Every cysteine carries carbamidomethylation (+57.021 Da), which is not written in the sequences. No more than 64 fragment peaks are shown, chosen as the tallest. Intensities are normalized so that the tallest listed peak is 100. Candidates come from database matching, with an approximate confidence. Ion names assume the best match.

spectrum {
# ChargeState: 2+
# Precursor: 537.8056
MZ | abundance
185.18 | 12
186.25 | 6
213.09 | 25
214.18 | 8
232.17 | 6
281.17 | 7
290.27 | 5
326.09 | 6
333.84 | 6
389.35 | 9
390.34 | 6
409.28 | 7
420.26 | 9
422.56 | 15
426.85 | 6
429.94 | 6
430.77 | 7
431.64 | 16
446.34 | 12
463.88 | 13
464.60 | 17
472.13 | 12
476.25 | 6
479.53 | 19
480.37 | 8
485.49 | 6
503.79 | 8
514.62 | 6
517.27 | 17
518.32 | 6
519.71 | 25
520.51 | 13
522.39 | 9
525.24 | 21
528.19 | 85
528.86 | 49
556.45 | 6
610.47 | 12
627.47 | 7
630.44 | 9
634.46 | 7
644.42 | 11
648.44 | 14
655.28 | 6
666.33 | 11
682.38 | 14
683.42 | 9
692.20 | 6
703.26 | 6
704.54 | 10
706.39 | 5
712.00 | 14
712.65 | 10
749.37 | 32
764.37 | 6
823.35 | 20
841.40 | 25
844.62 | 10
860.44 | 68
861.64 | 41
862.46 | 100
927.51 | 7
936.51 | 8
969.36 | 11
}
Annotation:
ion	m/z
a(2)	185.18
b(2)	213.09
b(3)	326.09
b(4)-H2O	409.28
y(4)	420.26
y(8) 2+	431.64
b(5)-H2O	522.39
p-H2O 2+	528.86
a(6)	627.47
b(6)	655.28
y(7)	749.37
b(8)-H2O	823.35
b(8)	841.40
y(8)	862.46
Proposed peptide: VLLTLDGEKS (99%)
Theoretical neutral mass: 1073.5968 Da | Precursor error: -0.2 ppm | Intensity explained: 33% | Cleavages seen: 4 of 9 | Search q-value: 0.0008 | Species: Oryza sativa | Order taken from the database: V1-L2, T4-D6, G7-E8, K9-S10

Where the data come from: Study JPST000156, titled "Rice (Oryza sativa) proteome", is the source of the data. This sample is of Oryza sativa origin. Sample conditions: material: undifferentiated cultured cells; extract: tryptic digest. Peptides were produced with trypsin as the protease. Measurements were performed with LTQ Orbitrap as the instrument. Fragment masses are of low resolution, good to about 0.5 m/z.